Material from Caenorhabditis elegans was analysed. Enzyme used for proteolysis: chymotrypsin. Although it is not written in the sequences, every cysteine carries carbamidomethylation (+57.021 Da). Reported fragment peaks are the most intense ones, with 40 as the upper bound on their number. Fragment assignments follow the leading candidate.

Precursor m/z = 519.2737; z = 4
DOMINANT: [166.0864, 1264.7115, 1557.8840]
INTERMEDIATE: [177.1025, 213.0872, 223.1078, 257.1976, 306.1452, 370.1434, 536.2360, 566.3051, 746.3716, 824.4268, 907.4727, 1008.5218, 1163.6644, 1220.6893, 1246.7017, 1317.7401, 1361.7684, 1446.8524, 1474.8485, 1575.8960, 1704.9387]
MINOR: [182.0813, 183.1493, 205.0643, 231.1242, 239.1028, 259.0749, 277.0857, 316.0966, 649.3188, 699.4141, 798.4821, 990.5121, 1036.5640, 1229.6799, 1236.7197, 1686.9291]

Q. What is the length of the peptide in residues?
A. Residues: 18.

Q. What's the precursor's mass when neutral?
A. Neutral mass: 2073.066 Da; formula: (m/z − 1.00728) × 4.

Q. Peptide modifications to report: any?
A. Yes. Reportable: oxidation on M16.

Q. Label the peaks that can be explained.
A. y1 166.0864 | y2 223.1078 | y3 370.1434 | b2 257.1976 | b5 566.3051 | b10 1163.6644 | b11 1264.7115 | b12 1361.7684 | b13 1474.8485 | b14 1575.8960 | b15 1704.9387 | y3-CH4SO 306.1452 | y5-CH4SO 536.2360 | y6-CH4SO 649.3188 | y7-CH4SO 746.3716 | b11-H2O 1246.7017 | b14-H2O 1557.8840 | b15-H2O 1686.9291 | a11 1236.7197 | a13 1446.8524 | internal M(ox)G 205.0643 | internal EM(ox)-H2O 259.0749 | internal EM(ox) 277.0857

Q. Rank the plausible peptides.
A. KKHGDKRVVDTPITEM(ox)GF 0.99

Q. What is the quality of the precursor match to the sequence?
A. The m/z calculates to 519.2742, so the error is -1.0 ppm.

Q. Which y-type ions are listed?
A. y1, y2 and y3.

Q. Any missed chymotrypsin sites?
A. Missed cleavages: none.